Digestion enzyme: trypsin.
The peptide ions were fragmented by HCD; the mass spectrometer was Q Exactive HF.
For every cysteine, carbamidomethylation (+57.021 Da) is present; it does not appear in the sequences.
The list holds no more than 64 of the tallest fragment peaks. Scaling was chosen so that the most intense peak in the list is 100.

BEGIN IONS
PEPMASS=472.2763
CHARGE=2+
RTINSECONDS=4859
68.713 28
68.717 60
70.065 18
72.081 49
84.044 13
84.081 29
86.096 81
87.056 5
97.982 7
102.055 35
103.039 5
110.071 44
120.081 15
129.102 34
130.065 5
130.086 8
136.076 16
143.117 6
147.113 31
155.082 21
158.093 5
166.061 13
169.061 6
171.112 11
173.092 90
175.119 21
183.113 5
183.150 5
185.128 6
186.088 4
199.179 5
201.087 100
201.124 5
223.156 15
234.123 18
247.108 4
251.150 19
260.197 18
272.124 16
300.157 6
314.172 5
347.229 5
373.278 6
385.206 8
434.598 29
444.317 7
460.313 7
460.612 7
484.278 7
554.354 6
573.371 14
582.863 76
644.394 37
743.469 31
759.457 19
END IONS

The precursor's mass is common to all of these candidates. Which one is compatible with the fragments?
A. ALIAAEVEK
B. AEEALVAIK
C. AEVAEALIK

Best fit: C
Matched b and y ions: 2 for A, 4 for B and 9 for C.

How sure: near certain, 99%
Annotated peaks: 147.113 y1, 260.197 y2, 373.278 y3, 444.317 y4, 573.371 y5, 644.394 y6, 743.469 y7, 201.087 b2, 300.157 b3, 129.102 y1-H2O, 130.086 y1-NH3, 173.092 a2, 143.117 VA-CO internal, 171.112 VA internal, 185.128 AL internal, 272.124 AEA internal, 314.172 EAL internal, 385.206 AEAL internal, 72.081 V immonium, 84.044 E-H2O immonium, 84.081 K-NH3 immonium, 86.096 L/I immonium, 102.055 E immonium